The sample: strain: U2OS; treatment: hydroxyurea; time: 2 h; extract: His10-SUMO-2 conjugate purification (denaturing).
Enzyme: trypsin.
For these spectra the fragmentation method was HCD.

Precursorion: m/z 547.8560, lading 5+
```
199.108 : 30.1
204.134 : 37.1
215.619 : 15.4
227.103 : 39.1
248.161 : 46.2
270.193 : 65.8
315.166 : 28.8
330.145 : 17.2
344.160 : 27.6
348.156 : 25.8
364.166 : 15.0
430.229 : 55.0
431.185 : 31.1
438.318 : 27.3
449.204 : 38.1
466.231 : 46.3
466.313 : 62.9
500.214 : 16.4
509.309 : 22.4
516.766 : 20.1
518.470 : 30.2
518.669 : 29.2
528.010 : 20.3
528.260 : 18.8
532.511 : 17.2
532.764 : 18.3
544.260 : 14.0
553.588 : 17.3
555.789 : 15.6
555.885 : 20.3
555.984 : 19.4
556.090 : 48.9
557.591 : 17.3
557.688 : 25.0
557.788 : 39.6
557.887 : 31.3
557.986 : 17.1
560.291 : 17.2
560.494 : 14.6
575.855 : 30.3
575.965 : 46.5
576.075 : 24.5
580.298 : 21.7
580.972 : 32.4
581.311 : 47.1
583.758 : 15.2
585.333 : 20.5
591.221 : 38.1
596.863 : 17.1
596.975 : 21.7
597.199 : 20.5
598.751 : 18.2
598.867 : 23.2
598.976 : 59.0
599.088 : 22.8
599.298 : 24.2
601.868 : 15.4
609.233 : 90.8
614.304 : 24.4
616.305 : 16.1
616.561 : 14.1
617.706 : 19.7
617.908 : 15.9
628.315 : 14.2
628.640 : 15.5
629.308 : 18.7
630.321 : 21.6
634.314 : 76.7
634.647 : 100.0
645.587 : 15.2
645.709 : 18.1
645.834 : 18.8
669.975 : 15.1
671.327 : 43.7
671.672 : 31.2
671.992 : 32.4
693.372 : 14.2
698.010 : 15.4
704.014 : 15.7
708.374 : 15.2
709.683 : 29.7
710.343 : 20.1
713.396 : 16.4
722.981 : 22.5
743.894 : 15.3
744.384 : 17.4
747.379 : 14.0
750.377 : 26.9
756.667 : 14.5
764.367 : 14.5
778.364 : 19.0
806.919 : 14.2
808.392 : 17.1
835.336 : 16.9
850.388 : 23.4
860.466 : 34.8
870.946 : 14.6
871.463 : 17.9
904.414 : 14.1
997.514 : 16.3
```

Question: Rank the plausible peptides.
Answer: SPYTC[Carbamidomethyl]PEC[Carbamidomethyl]GAIC[Carbamidomethyl]RSVHFQTHVTK [confident]

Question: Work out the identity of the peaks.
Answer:
- 248.161: y2+
- 585.333: y5+
- 713.396: y6+
- 860.466: y7+
- 997.514: y8+
- 750.377: y12++
- 806.919: y13++
- 870.946: y15++
- 580.972: y15+++
- 634.314: y16+++
- 709.683: y18+++
- 348.156: b3+
- 449.204: b4+
- 609.233: b5+
- 835.336: b7+
- 330.145: b3-H2O+
- 431.185: b4-H2O+
- 591.221: b5-H2O+
- 544.260: precursor-H2O^5
- 581.311: y15+++ 13C
- 634.647: y16+++ 13C

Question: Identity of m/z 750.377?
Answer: At m/z 750.377 the ion is y12++, which denotes the last 12 residues (CRSVHFQTHVTK), charge 2+.

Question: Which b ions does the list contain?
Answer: b3, b4, b5 and b7.

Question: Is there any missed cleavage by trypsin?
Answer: 1, located after R13.

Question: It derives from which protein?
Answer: Zinc finger protein 532 (ZNF532, Q9HCE3), residues 809 to 831.